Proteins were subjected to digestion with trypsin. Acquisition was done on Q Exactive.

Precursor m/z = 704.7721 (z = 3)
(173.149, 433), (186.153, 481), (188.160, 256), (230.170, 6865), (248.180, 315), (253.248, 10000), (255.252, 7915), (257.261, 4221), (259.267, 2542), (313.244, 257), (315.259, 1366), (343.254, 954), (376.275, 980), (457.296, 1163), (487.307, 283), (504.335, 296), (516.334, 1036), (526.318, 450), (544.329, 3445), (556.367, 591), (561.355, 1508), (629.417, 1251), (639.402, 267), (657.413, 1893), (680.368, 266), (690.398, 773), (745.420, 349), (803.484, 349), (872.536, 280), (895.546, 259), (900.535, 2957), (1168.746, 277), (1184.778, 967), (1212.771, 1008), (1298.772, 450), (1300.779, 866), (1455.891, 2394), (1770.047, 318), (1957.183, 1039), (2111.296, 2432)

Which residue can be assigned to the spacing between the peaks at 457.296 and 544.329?
They sit 87.033 apart, and that matches serine (S) (residue mass 87.032).

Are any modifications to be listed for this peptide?
Yes, the peptide carries a TMT 6/10/11-plex tag on the N-terminus, a TMT 6/10/11-plex tag on K7 and a TMT 6/10/11-plex tag on K13.

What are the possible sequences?
[TMT6plex]-INSIPTK[TMT6plex]PIEGQK[TMT6plex] (very high, 99%)

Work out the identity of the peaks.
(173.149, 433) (none), (186.153, 481) (none), (188.160, 256) (none), (230.170, 6865) (tag ion), (248.180, 315) (none), (253.248, 10000) (none), (255.252, 7915) (none), (257.261, 4221) (none), (259.267, 2542) (none), (313.244, 257) (none), (315.259, 1366) (a1), (343.254, 954) (b1), (376.275, 980) (y1), (457.296, 1163) (b2), (487.307, 283) (y2-17), (504.335, 296) (y2), (516.334, 1036) (a3), (526.318, 450) (b3-18), (544.329, 3445) (b3), (556.367, 591) (internal PTK[TMT6plex]), (561.355, 1508) (y3), (629.417, 1251) (a4), (639.402, 267) (b4-18), (657.413, 1893) (b4), (680.368, 266) (none), (690.398, 773) (y4), (745.420, 349) (none), (803.484, 349) (y5), (872.536, 280) (none), (895.546, 259) (internal PTK[TMT6plex]PIE), (900.535, 2957) (y6), (1168.746, 277) (none), (1184.778, 967) (a7), (1212.771, 1008) (b7), (1298.772, 450) (none), (1300.779, 866) (none), (1455.891, 2394) (y9), (1770.047, 318) (y12), (1957.183, 1039) (none), (2111.296, 2432) (none)